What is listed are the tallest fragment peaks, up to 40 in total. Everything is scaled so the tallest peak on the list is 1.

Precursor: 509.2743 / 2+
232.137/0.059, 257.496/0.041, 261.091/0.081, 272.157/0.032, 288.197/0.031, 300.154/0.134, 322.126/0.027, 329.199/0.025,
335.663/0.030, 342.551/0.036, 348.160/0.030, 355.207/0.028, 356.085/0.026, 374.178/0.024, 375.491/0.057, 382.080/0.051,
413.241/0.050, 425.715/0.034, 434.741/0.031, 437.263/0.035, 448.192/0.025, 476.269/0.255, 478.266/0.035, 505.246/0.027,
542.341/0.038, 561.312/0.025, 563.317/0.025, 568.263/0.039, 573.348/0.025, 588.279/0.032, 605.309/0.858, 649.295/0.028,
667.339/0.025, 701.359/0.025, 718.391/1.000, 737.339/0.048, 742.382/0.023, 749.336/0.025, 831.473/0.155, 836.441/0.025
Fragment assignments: y2 = 232.137, y4 = 476.269, y5 = 605.309, y6 = 718.391, y7 = 831.473, b3 = 300.154, b4 = 413.241, y5-NH3 = 588.279, y6-NH3 = 701.359, a3 = 272.157, int. EM = 261.091
Candidate peptides:
  DAILEMLGR - almost certain, 99%
PTMs: none
Chemical formula: C43H76N12O14S
Calculated monoisotopic mass: 1016.5325 Da
Bond coverage: 5 of 8
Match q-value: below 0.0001
Source protein: prephenate dehydrogenase (tyrC, Q57AR6)
Organism: Brucella abortus

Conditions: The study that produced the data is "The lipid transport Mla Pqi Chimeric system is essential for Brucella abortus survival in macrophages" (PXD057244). The sample was obtained from Brucella abortus. Sample conditions: material: cell lysate; extract: Strep-tag affinity pull-down of MpcA (MagStrep XT beads). Protease: trypsin. Instrument used: timsTOF Pro.